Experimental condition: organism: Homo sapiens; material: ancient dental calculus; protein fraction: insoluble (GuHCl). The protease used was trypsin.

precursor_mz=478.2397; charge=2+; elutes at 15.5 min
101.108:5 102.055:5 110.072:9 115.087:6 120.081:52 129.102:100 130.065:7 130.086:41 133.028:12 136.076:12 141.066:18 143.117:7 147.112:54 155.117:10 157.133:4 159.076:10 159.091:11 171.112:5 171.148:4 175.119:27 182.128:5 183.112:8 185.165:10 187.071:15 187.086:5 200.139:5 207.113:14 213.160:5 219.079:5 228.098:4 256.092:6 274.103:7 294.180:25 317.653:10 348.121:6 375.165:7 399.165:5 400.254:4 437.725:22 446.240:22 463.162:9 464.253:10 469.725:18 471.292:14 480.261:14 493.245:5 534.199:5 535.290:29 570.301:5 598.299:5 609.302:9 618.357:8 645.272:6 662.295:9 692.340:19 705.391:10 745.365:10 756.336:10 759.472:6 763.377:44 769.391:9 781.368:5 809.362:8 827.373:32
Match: KAM(+15.99)EWFK (high)
Modified residues: oxidation on M3
Molecular formula: C45H66N10O11S
Theoretical neutral mass: 954.4633 Da
Precursor mass error: +1.6 ppm
Bonds covered: 6 of 6
Interpreted peaks: 129.102 = y1-H2O, 147.112 = y1, 120.081 = Imm-F, 763.377 = y6-CH4SO, 130.086 = y1-NH3, 827.373 = y6, 294.180 = y2, 446.240 = precursor-CH4SO++, 692.340 = y5-CH4SO, 469.725 = precursor-NH3++, 480.261 = y3, 159.091 = Imm-W, 745.365 = b6-CH4SO, 756.336 = y5, 609.302 = y4, 662.295 = b5, 463.162 = int. M(+15.99)EW, 809.362 = b6, 183.112 = b2-NH3, 348.121 = int. AM(+15.99)E, 645.272 = b5-NH3, 101.108 = a1, 200.139 = b2, 781.368 = a6, 598.299 = b5-CH4SO, 534.199 = int. AM(+15.99)EW, 182.128 = b2-H2O, 102.055 = Imm-E